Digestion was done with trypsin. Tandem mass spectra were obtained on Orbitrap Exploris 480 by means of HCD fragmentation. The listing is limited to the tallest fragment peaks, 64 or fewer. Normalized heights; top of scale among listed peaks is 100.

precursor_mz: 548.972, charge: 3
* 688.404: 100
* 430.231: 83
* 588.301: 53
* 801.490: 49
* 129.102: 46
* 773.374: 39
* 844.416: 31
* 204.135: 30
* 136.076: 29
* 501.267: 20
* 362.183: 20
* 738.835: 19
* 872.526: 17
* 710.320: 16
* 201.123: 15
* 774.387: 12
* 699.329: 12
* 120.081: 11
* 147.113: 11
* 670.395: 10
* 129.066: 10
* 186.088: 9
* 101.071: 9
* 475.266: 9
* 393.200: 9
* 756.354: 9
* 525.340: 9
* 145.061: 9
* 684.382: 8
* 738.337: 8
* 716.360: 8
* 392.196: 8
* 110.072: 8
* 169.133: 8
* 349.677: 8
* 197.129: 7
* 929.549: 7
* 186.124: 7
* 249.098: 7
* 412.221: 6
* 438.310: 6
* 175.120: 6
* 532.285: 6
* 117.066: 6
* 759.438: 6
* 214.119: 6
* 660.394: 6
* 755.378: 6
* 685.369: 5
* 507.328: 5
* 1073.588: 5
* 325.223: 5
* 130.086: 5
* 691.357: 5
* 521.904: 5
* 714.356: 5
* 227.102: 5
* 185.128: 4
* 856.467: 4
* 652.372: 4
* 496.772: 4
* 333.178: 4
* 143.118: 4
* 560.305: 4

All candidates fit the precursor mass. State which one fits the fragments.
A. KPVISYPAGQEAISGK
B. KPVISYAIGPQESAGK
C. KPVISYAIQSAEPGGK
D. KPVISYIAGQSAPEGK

Best fit: D

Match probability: 99%
Fragment assignments:
688.404	b_6+
430.231	y_4+
588.301	y_6+
801.490	b_7+
129.102	y_1-H2O+
773.374	y_8+
844.416	y_9+
204.135	y_2+
136.076	imm(Y)
501.267	y_5+
872.526	b_8+
201.123	int IS
699.329	y_7-NH3+
147.113	y_1+
670.395	b_6-H2O+
129.066	int AG
186.088	int GQ
101.071	imm(Q)
756.354	y_8-NH3+
525.340	b_5+
716.360	y_7+
169.133	int PV-CO
349.677	y_7-H2O++
197.129	int PV
929.549	b_9+
186.124	y_2-H2O+
412.221	y_4-H2O+
438.310	b_4+
507.328	b_5-H2O+
325.223	b_3+
130.086	y_1-NH3+
227.102	int PE
185.128	int IA
333.178	y_3+
560.305	int PVISY